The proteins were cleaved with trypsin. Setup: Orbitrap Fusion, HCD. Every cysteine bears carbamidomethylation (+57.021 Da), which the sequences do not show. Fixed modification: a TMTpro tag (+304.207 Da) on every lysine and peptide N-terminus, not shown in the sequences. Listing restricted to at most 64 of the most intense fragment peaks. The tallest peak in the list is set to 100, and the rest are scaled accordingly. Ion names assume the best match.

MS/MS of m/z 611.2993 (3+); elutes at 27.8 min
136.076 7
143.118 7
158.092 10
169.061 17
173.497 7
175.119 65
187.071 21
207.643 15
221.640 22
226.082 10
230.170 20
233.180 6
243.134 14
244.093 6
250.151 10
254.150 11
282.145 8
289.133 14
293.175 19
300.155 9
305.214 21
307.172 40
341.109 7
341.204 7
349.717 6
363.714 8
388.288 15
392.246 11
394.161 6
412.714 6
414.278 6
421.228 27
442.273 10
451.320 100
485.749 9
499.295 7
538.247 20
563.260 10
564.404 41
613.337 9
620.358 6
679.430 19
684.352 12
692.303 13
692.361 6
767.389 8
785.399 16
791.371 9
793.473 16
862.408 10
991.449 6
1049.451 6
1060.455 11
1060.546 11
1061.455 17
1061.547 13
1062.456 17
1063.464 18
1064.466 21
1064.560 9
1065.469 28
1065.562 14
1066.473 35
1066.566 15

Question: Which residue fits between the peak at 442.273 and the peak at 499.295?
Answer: It works out to 57.022, which fits glycine (G) (residue mass 57.021).

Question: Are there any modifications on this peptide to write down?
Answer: The answer is no.

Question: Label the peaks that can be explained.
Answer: 175.12 [y1], 563.26 [y4], 692.30 [y5], 791.37 [y6], 862.41 [y7], 991.45 [y8], 442.27 [b1], 221.64 [b1 2+], 499.30 [b2], 250.15 [b2 2+], 613.34 [b3], 307.17 [b3 2+], 363.71 [b4 2+], 421.23 [b5 2+], 485.75 [b6 2+], 158.09 [y1-NH3], 412.71 [b5-NH3 2+], 414.28 [a1], 282.15 [int(EAV-H2O)], 300.16 [int(EAV)], 305.21 [cleaved tag]

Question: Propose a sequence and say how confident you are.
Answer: HGNLDEAVEECVR [very high, 99%]

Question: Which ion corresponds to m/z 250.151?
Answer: At m/z 250.151: b2 2+, corresponding to the first 2 residues (HG), charge 2+.

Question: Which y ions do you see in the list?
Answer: y1, y4, y5, y6, y7 and y8.

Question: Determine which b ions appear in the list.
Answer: b1, b2, b3, b4, b5 and b6.

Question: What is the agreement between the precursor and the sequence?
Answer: m/z calculated: 611.3024. Resulting error: -5.1 ppm.